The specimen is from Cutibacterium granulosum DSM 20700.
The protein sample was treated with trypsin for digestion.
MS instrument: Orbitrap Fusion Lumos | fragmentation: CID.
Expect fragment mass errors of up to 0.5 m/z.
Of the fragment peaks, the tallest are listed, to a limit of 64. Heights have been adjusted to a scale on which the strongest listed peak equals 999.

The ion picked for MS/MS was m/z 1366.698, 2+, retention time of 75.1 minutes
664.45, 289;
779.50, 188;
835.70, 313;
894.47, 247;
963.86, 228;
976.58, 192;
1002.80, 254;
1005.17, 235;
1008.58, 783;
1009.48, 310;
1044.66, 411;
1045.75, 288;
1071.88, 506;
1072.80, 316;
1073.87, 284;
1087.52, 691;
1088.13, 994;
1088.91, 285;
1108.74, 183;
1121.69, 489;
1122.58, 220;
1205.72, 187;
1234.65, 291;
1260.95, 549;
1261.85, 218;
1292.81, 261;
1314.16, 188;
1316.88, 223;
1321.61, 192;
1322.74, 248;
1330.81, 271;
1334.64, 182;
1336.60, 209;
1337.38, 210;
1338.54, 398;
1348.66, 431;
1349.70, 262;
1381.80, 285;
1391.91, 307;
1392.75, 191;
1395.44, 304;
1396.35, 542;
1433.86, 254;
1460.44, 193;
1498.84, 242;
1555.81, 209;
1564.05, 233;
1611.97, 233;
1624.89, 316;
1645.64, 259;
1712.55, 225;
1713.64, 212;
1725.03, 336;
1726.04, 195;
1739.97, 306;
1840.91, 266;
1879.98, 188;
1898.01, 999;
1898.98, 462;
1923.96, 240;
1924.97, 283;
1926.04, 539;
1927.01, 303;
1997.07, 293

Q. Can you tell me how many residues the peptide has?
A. Number of residues: 25.

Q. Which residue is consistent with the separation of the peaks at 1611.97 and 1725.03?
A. Observed 113.06, residue mass 113.08, matched to leucine or isoleucine (L/I).

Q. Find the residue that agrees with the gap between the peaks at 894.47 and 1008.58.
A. A residue mass of 114.04, that of asparagine (N), matches the observed gap of 114.11.

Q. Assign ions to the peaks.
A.
* 664.45 = y6
* 779.50 = y7 +D
* 894.47 = y8 +D
* 1008.58 = y9 +N
* 1121.69 = y10 +L
* 1234.65 = y11 +L
* 1624.89 = y14 +NM(ox)E
* 1739.97 = y15 +D
* 1840.91 = y16 +T
* 1898.01 = y17 +G
* 1997.07 = y18 +V
* 1260.95 = y23++
* 835.70 = b8
* 1108.74 = b11 +GTD
* 1498.84 = b14 +NM(ox)E
* 1611.97 = b15 +L
* 1725.03 = b16 +L
* 1879.98 = y17-H2O
* 1205.72 = b12-NH3
* 1009.48 = y9 isotope
* 1122.58 = y10 isotope
* 1726.04 = b16 isotope
* 1898.98 = y17 isotope

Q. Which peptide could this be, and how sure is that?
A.
- VLPVVLDVGTDNM(ox)ELLNDDGYLGVR [firm]

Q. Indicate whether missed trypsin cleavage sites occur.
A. None were missed.